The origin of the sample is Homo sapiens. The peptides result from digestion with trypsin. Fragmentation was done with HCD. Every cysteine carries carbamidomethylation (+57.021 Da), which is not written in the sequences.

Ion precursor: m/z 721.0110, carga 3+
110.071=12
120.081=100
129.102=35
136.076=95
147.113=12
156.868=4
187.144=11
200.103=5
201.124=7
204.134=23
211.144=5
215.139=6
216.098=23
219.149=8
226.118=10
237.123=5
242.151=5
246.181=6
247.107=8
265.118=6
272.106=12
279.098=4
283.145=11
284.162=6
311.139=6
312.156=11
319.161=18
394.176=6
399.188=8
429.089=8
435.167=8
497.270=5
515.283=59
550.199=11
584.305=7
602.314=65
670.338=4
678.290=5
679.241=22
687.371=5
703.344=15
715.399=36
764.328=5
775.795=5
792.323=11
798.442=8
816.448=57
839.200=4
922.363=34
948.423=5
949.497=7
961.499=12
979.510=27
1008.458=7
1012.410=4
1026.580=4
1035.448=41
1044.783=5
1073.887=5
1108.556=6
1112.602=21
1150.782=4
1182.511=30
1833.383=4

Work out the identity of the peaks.
* 147.113 = y1
* 204.134 = y2
* 319.161 = y3
* 515.283 = y5
* 602.314 = y6
* 715.399 = y7
* 816.448 = y8
* 979.510 = y9
* 678.290 = b5
* 922.363 = b7
* 1035.448 = b8
* 1182.511 = b9
* 129.102 = y1-H2O
* 497.270 = y5-H2O
* 584.305 = y6-H2O
* 798.442 = y8-H2O
* 961.499 = y9-H2O
* 187.144 = internal-TL-CO
* 201.124 = internal-LS
* 215.139 = internal-TL
* 237.123 = internal-YT-CO
* 247.107 = internal-YT-H2O
* 265.118 = internal-YT
* 279.098 = internal-YD
* 283.145 = internal-FY-CO
* 284.162 = internal-SPV
* 311.139 = internal-FY
* 312.156 = internal-PVD
* 399.188 = internal-SPVD
* 120.081 = Imm-F
* 136.076 = Imm-Y

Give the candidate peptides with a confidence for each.
[Carbamyl]-DKPMYDEIFYTLSPVDGK
Probability correct: 0.99
Other candidates: none

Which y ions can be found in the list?
y1, y2, y3, y5, y6, y7, y8 and y9.